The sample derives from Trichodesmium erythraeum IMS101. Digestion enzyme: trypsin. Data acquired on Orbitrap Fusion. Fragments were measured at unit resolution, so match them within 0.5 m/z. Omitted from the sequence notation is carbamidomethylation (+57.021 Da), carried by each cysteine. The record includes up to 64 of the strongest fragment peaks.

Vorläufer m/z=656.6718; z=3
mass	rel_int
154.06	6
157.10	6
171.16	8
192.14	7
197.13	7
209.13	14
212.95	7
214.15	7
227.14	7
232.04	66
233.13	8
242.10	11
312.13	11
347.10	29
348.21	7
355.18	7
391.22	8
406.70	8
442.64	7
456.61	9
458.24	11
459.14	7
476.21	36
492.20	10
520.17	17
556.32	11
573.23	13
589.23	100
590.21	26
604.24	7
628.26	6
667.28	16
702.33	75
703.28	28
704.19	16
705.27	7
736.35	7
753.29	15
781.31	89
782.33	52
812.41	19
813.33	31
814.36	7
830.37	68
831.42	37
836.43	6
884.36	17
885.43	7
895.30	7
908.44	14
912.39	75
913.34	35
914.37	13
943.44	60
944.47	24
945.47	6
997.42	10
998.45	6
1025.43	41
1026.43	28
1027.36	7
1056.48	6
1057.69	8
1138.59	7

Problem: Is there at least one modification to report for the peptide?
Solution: No reportable modification.

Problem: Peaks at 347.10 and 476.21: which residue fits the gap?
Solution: The spacing comes out at 129.11. That corresponds to glutamate (E), residue mass 129.04.

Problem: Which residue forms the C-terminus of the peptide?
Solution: Arginine, written R.

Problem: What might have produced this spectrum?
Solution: {"AHPDVFNMLLQILEDGR": "99%"}

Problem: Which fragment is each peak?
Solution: 157.10 (y1-H2O) | 209.13 (b2) | 232.04 (y2) | 347.10 (y3) | 391.22 (b7^2) | 456.61 (b8^2) | 458.24 (y4-H2O) | 476.21 (y4) | 492.20 (a5) | 520.17 (b5) | 589.23 (y5) | 590.21 (y5 iso1) | 667.28 (b6) | 702.33 (y6) | 703.28 (y6 iso1) | 753.29 (a7) | 781.31 (b7) | 782.33 (b7 iso1) | 812.41 (y7-H2O) | 813.33 (y7-NH3) | 814.36 (y7-NH3 iso1) | 830.37 (y7) | 831.42 (y7 iso1) | 895.30 (b8-NH3) | 912.39 (b8) | 913.34 (b8 iso1) | 943.44 (y8) | 944.47 (y8 iso1) | 1025.43 (b9) | 1026.43 (b9 iso1) | 1056.48 (y9) | 1138.59 (b10)